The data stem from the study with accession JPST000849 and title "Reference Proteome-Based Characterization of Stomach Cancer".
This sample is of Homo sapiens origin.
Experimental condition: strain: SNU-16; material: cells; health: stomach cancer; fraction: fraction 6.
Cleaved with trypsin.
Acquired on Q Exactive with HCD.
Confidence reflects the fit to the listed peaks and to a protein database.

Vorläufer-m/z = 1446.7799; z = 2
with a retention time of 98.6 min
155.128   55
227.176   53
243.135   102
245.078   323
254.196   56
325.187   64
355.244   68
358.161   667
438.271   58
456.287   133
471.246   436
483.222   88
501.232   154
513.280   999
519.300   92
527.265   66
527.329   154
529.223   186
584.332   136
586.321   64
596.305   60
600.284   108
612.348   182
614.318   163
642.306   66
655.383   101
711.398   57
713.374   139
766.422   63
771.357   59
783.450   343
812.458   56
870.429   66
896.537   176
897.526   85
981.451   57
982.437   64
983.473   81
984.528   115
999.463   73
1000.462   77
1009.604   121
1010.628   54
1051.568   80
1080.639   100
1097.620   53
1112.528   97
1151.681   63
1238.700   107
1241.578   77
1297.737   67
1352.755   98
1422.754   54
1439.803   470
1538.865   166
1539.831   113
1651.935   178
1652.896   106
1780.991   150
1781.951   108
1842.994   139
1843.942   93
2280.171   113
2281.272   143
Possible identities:
1) DELILEGNDIELVSNSAALIQQATTVK(+8) - 99%
Formula: C118[13C]6H210N30[15N]2O46
Cleavages seen: 23 of 26
Taxon: Homo sapiens
Assigned peaks:
y1	155.13
y2	254.20
y3	355.24
y4	456.29
y5	527.33
y6	655.38
y7	783.45
y8	896.54
y9	1009.60
y10	1080.64
y11	1151.68
y12	1238.70
y13	1352.76
y14	1439.80
y15	1538.87
y16	1651.94
y17	1780.99
b2	245.08
b3	358.16
b4	471.25
b5	584.33
b6	713.37
b9	999.46
b10	1112.53
b11	1241.58
y7-NH3	766.42
y14-NH3	1422.75
y14-H2O++	711.40
b9-H2O	981.45
b9-NH3	982.44
internal LI	227.18
internal EL	243.14
b9 13C	1000.46